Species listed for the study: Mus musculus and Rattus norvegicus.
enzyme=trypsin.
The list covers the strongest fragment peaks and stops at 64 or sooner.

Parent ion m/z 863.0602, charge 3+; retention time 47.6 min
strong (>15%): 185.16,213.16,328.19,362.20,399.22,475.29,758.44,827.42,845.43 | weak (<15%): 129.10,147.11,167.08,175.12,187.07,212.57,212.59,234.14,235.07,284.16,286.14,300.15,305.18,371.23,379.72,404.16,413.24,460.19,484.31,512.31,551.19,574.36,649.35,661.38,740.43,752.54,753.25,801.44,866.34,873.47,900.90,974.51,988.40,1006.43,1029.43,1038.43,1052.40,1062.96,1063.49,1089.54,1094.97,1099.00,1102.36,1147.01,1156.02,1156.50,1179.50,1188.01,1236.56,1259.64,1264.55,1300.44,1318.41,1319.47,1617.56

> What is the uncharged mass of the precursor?
Evaluating 3 × (m/z − 1.00728) gives 2586.159 Da.

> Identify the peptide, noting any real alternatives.
LVDAIC[Carbamidomethyl]DKM[Oxidation]SDSM[Oxidation]DTDPSVLGASK [99%]

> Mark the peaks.
147.11 -> y1 | 234.14 -> y2 | 305.18 -> y3 | 362.20 -> y4 | 475.29 -> y5 | 574.36 -> y6 | 661.38 -> y7 | 758.44 -> y8 | 379.72 -> y8++ | 873.47 -> y9 | 974.51 -> y10 | 1089.54 -> y11 | 1236.56 -> y12 | 900.90 -> y17++ | 1038.43 -> y19++ | 1094.97 -> y20++ | 1188.01 -> y22++ | 213.16 -> b2 | 328.19 -> b3 | 399.22 -> b4 | 512.31 -> b5 | 1264.55 -> b11 | 129.10 -> y1-H2O | 740.43 -> y8-H2O | 1006.43 -> y19-CH4SO++ | 1029.43 -> y19-H2O++ | 1062.96 -> y20-CH4SO++ | 1156.02 -> y22-CH4SO++ | 1179.50 -> y22-NH3++ | 185.16 -> a2 | 371.23 -> a4 | 484.31 -> a5 | 187.07 -> int(DA) | 235.07 -> int(M[Oxidation]S) | 284.16 -> int(PSV) | 286.14 -> int(VDA) | 300.15 -> int(DAI) | 404.16 -> int(C[Carbamidomethyl]DK) | 460.19 -> int(DAIC[Carbamidomethyl]) | 551.19 -> int(C[Carbamidomethyl]DKM[Oxidation]) | 1156.50 -> y22-CH4SO++ isotope

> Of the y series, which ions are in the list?
y1, y2, y3, y4, y5, y6, y7, y8, y9, y10, y11, y12, y17, y19, y20 and y22.

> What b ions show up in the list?
b2, b3, b4, b5 and b11.